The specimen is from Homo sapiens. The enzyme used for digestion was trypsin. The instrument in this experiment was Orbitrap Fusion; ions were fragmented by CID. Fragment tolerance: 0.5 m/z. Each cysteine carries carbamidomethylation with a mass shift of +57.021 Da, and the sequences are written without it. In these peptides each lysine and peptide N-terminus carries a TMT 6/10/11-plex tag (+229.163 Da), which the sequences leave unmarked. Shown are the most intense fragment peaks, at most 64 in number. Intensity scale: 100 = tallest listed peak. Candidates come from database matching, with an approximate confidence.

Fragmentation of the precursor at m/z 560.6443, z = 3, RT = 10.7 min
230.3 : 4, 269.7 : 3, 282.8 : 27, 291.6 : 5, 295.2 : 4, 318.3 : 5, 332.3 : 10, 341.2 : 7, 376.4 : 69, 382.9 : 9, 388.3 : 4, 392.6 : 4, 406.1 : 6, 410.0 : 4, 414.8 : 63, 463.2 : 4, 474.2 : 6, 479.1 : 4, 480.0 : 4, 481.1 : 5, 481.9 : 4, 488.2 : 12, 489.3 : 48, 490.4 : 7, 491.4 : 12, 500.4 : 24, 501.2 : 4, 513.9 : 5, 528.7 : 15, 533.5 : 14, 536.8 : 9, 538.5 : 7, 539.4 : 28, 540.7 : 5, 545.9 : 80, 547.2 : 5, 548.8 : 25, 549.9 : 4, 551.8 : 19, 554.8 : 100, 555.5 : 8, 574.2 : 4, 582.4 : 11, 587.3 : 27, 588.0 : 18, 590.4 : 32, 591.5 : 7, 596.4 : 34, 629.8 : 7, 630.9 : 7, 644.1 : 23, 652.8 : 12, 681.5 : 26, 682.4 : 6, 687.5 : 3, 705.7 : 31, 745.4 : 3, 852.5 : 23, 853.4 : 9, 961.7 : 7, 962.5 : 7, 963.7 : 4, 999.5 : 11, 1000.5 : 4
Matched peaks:
m/z 554.8: precursor-H2O 3+
m/z 545.9: b7 2+
m/z 376.4: y1
m/z 414.8: b5 2+
m/z 489.3: y2
m/z 596.4: b8 2+
m/z 590.4: y3
m/z 705.7: y4
m/z 587.3: b8-H2O 2+
m/z 681.5: b4
m/z 500.4: y6 2+
m/z 644.1: b9-H2O 2+
m/z 852.5: y5
m/z 491.4: y6-H2O 2+
m/z 652.8: b9 2+
m/z 488.2: b6 2+
m/z 999.5: y6
m/z 582.4: b3
m/z 853.4: y5 isotope
m/z 536.8: b7-H2O 2+
m/z 490.4: y2 isotope
m/z 591.5: y3 isotope
m/z 682.4: b4 isotope
m/z 463.2: b2-H2O
m/z 1000.5: y6 isotope
m/z 687.5: y4-H2O
Candidates, best first:
1. NHTVM[+15.9949]FDTLK - 99%
Mods: oxidation on M5; Matched intensity: 69%; Bond coverage: 7 of 9